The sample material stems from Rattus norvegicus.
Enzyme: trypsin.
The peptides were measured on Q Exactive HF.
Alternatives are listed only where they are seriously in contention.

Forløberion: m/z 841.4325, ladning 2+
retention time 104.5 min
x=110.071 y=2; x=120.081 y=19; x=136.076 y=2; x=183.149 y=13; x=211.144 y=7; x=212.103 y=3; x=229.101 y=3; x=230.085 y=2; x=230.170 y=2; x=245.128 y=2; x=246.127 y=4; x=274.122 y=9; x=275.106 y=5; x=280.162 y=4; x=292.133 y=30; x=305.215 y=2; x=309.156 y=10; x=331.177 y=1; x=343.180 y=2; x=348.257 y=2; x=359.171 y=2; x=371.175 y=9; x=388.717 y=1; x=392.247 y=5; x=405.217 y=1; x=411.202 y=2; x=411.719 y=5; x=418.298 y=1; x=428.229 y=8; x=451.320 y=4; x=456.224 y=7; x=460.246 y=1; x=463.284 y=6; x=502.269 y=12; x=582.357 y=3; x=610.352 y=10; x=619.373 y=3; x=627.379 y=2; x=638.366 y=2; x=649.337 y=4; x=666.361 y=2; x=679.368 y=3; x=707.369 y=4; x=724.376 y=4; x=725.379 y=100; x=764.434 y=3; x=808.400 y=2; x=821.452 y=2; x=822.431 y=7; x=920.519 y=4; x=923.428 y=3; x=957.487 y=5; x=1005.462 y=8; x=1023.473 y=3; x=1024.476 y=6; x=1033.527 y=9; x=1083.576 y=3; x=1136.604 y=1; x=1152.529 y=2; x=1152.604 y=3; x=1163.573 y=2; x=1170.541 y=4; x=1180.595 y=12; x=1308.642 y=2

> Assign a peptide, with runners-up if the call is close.
[+304.2071]-SAFDPPNFPIC[+57.0215]L - firm, 99%

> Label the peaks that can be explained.
b4 (725.379), y2 (292.133), immonium F (120.081), int PI-CO (183.149), y4 (502.269), b8 (1180.595), b3 (610.352), int PPN (309.156), b7 (1033.527), y2-H2O (274.122), int PIC[+57.0215] (371.175), b5 (822.431), int PI (211.144), int PPNF (456.224), b2 (463.284), y8 (957.487), b1 (392.247), y5 (649.337), b4-H2O (707.369), int PN (212.103), a3 (582.357), a8 (1152.604), b8-NH3 (1163.573), int PPNFPI (666.361), int PNF (359.171), int FP (245.128), intact tag (305.215), y3 (405.217)

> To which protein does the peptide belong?
Solute carrier family 12 member 5 (Slc12a5, Q63633), residues 300 to 311.